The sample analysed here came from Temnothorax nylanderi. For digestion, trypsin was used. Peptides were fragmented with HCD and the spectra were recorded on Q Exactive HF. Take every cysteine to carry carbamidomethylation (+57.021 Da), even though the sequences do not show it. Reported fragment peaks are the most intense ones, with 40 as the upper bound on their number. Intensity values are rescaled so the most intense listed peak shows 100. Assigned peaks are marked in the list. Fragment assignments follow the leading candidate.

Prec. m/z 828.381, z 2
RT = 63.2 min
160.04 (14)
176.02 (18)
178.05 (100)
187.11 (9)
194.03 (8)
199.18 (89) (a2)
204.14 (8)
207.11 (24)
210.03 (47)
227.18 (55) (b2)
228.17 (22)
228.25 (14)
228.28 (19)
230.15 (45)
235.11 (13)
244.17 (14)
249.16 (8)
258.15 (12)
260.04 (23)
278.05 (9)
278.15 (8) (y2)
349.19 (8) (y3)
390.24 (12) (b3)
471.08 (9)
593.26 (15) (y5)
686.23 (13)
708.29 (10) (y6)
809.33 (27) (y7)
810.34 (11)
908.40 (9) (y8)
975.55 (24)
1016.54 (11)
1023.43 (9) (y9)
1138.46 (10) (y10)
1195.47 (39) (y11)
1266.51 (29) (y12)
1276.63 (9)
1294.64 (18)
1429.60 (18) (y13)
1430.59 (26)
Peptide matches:
1) IIYAGDDVTDEDAMK, 0.99
Matched intensity: 39% | Bond coverage: 11 of 14 | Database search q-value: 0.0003 | Observed mass: 1654.747 Da